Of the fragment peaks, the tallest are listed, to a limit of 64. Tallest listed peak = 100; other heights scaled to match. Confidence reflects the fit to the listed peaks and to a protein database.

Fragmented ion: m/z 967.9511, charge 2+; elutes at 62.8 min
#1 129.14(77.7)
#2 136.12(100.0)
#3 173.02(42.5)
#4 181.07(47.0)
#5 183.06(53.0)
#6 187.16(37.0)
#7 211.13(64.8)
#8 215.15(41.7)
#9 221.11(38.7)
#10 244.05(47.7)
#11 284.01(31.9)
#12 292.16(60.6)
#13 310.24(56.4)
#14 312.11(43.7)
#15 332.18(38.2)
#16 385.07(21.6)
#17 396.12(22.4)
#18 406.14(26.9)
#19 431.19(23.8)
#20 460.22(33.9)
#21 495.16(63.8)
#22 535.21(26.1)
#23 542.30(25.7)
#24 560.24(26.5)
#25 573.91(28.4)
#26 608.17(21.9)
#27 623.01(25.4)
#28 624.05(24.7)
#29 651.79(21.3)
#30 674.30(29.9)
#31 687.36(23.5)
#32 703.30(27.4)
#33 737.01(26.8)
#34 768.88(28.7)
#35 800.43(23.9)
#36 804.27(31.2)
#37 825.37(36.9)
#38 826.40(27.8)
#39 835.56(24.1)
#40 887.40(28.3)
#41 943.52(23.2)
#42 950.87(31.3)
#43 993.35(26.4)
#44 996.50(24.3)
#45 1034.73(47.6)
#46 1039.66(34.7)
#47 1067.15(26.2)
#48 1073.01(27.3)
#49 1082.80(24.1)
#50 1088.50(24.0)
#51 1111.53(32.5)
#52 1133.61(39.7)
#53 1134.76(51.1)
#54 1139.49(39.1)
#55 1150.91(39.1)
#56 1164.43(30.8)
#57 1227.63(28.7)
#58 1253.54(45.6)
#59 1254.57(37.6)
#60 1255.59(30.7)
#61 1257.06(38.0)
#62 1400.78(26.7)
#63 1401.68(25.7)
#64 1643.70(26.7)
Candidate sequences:
  YQNEFNTNVAMAEIYK	secure
Mods: none
Elemental formula: C86H127N21O28S
Theoretical neutral mass: 1933.8880 Da
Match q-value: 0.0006
Taxon: Mus musculus
Explained peaks:
y(2)+	310.24
y(5)+	623.01
y(7)+	825.37
y(10)+	1139.49
y(11)+	1253.54
y(12)+	1400.78
y(14)+	1643.70
b(2)+	292.16
b(3)+	406.14
b(4)+	535.21
y(1)-H2O+	129.14
b(8)-H2O+	993.35
y(11)+ isotope	1254.57
y(12)+ isotope	1401.68

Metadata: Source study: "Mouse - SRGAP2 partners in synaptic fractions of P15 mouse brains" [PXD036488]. The sample was obtained from Mus musculus. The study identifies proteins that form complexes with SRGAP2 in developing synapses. Protease: trypsin. The instrument was Orbitrap Fusion, and the fragmentation method was HCD. Fragment masses are of low resolution, good to about 0.5 m/z.